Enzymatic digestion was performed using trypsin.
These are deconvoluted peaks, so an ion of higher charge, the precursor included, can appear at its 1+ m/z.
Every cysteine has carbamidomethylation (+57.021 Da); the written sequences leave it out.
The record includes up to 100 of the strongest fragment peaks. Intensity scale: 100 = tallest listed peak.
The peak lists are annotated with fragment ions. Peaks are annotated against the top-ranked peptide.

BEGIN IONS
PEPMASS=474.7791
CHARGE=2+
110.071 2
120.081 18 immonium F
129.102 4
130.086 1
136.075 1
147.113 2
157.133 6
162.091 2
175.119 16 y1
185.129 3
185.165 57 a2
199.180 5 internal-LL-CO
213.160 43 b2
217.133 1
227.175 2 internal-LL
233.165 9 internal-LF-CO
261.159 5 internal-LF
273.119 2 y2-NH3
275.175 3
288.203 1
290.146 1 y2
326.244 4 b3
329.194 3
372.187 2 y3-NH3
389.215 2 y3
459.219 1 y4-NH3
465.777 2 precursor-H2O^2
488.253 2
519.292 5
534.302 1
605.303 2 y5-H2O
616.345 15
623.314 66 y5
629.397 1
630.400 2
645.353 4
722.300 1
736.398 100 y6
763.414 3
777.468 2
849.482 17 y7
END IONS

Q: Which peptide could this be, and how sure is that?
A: VLLFSVDR (0.99)

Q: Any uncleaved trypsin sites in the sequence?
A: No site was missed.

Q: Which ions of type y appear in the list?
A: y1, y2, y3, y5, y6 and y7.

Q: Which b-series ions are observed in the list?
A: b2 and b3.

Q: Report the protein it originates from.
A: Cleavage and polyadenylation specificity factor subunit 1 isoform X1 (LOC104244385, A0A1U7Y4P0, Nicotiana sylvestris), residues 803 to 810; the same sequence is also encoded elsewhere (other genes: 1).